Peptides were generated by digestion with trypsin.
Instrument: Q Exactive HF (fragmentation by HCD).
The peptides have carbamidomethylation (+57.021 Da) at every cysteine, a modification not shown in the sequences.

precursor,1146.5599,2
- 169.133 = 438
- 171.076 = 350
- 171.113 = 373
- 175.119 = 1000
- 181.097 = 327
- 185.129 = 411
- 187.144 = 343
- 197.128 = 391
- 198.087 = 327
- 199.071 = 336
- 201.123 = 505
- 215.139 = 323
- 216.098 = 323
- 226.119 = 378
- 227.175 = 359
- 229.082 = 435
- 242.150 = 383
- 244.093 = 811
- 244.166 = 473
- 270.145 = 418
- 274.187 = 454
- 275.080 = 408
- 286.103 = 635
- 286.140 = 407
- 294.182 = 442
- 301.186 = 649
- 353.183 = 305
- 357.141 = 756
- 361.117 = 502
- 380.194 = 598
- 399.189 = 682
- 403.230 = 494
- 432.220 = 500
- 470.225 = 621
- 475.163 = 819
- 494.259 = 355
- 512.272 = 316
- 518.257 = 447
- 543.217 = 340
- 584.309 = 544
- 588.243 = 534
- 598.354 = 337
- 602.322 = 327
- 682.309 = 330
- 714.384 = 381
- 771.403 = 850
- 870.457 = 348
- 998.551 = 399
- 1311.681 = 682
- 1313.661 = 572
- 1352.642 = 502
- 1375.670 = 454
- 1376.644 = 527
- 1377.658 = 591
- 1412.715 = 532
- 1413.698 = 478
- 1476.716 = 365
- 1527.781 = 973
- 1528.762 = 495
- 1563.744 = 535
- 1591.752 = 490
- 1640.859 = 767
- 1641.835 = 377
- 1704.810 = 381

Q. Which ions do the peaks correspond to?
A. y1 +R = 175.119 | y2 +V = 274.187 | y3 +E = 403.230 | y4 +D = 518.257 | y6 +PV = 714.384 | y7 +G = 771.403 | y8 +V = 870.457 | y13 = 1375.670 | y14 +T = 1476.716 | y15 +D = 1591.752 | b3 +GGC = 275.080 | b5 +EA = 475.163 | b6 +I = 588.243 | y13-CH4SO = 1311.681 | CEA internal = 361.117

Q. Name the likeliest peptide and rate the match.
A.
1. GGCEAILDTGTSLM(+15.99)VGPVDEVR (confidence 0.99)